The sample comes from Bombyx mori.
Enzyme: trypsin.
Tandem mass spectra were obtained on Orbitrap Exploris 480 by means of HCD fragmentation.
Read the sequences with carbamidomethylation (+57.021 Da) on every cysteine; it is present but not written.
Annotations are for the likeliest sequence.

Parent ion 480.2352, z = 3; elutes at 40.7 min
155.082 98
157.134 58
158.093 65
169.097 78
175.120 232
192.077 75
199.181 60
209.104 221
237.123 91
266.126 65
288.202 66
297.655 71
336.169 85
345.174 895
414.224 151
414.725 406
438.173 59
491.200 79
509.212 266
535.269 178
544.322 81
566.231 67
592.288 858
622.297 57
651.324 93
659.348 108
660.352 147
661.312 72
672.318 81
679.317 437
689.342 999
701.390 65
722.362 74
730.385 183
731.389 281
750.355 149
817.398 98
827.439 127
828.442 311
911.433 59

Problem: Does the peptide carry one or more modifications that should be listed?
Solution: None to report.

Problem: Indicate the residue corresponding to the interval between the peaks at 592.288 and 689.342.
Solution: The residue mass of proline (P) is 97.053, which matches the gap of 97.054.

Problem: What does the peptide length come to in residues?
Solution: Residues: 14.

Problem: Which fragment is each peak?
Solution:
| m/z | ion |
|---|---|
| 689.342 | y6 |
| 345.174 | y6^2+ |
| 592.288 | y5 |
| 679.317 | b7 |
| 509.212 | b5 |
| 175.120 | y1 |
| 209.104 | b2 |
| 535.269 | y4 |
| 750.355 | b8 |
| 155.082 | int PG |
| 817.398 | y8 |
| 651.324 | a7 |
| 336.169 | y6-H2O^2+ |
| 672.318 | y6-NH3 |
| 491.200 | b5-H2O |
| 169.097 | int AP |
| 722.362 | a8 |
| 661.312 | b7-H2O |
| 288.202 | y2 |
| 158.093 | y1-NH3 |
| 266.126 | b3 |
| 438.173 | int HGQD |
| 622.297 | b6 |

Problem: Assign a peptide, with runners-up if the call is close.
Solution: AHGQDLGAPGSCLR
Probability correct: 99%
Other possibilities: none found
Another precursor seems to contribute: MPADQLGAR (2+, m/z 479.74): y5 544.322, y6 659.348, y7 730.385, y8 827.439